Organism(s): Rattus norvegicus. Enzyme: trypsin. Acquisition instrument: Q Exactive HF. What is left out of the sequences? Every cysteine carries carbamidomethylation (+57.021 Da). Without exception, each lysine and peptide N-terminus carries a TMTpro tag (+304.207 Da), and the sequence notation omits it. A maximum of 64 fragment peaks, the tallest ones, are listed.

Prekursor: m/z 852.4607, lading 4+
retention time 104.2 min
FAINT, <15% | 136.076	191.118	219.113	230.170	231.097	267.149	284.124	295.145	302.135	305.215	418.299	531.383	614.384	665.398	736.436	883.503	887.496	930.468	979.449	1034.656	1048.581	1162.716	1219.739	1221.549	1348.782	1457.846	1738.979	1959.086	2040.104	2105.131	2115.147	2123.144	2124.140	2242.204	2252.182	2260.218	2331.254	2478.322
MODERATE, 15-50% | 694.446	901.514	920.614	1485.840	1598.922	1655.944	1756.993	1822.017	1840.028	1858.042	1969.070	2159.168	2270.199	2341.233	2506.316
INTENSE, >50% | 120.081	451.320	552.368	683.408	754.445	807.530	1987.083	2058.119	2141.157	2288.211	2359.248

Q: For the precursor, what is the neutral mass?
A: 3405.814 Da, found by subtracting 1.00728 from the m/z and multiplying the difference by 4.

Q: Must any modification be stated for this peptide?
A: None to report.

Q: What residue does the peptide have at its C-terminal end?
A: K = lysine.

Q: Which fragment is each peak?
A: 451.32 (y1 +K) | 552.37 (y2 +T) | 683.41 (y3 +M) | 754.45 (y4 +A) | 901.51 (y5 +F) | 1048.58 (y6 +F) | 418.30 (b1 +I) | 531.38 (b2 +L) | 694.45 (b3 +Y) | 807.53 (b4 +L) | 920.61 (b5 +I) | 1034.66 (b6 +N) | 1162.72 (b7 +Q) | 1219.74 (b8 +G) | 1348.78 (b9 +E) | 1485.84 (b10 +H) | 1598.92 (b11 +L) | 1655.94 (b12 +G) | 1756.99 (b13 +T) | 1858.04 (b14 +T) | 1987.08 (b15 +E) | 2058.12 (b16 +A) | 2159.17 (b17 +T) | 2288.21 (b18 +E) | 2359.25 (b19 +A) | 2506.32 (b20 +F) | 665.40 (y3-H2O) | 736.44 (y4-H2O) | 883.50 (y5-H2O) | 1738.98 (b13-H2O) | 1840.03 (b14-H2O) | 1969.07 (b15-H2O) | 2040.10 (b16-H2O) | 2141.16 (b17-H2O) | 2270.20 (b18-H2O) | 2341.23 (b19-H2O) | 1457.85 (a10) | 1959.09 (a15) | 2260.22 (a18) | 2331.25 (a19) | 2478.32 (a20) | 191.12 (int AF-CO) | 219.11 (int AF) | 231.10 (int TE) | 267.15 (int FF-CO) | 284.12 (int TEA-H2O) | 295.15 (int FF) | 302.14 (int TEA) | 120.08 (imm. F) | 136.08 (imm. Y) | 305.22 (cleaved tag)

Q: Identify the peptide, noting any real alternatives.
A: ILYLINQGEHLGTTEATEAFFAMTK
Conf.: secure, 99%

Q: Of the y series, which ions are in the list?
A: y1, y2, y3, y4, y5 and y6.

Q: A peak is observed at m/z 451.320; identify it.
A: The ion at m/z 451.320 is y1, corresponding to the last residue (K), charge 1+.

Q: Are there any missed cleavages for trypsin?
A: Missed sites: 0.